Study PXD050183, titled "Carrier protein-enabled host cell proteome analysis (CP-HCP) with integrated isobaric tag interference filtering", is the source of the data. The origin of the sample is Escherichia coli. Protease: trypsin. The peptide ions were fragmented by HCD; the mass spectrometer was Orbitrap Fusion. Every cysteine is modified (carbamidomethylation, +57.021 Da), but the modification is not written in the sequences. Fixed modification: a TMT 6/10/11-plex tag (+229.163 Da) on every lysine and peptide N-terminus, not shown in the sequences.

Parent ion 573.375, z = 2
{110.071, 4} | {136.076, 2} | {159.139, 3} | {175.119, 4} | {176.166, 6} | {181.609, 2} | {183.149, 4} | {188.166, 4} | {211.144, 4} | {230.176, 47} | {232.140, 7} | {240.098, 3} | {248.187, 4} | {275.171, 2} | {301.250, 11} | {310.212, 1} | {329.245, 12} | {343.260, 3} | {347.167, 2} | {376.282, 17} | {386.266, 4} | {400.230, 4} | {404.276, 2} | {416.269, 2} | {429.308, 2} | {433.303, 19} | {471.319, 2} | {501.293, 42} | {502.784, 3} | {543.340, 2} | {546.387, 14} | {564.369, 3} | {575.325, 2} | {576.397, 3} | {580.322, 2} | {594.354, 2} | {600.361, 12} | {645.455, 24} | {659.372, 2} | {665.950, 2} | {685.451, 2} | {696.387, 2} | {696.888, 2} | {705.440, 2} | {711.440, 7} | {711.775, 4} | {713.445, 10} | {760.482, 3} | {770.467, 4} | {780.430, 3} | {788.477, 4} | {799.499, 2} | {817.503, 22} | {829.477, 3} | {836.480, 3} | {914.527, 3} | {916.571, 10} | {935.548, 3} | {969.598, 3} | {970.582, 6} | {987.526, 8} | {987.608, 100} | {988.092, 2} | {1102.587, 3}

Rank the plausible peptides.
VGDVIGK - almost certain, 99%

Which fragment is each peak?
501.293 is b3, 645.455 is y4, 817.503 is y6, 433.303 is y2, 376.282 is y1, 546.387 is y3, 600.361 is b4, 329.245 is b1, 301.250 is a1, 713.445 is b5, 770.467 is b6, 386.266 is b2, 760.482 is y5, 564.369 is precursor-H2O^2, 685.451 is a5, 799.499 is y6-H2O, 416.269 is y2-NH3

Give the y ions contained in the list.
y1, y2, y3, y4, y5 and y6.

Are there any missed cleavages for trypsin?
Zero.

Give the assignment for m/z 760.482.
m/z 760.482 is assigned as y5, that is, the last 5 residues (DVIGK), charge 1+.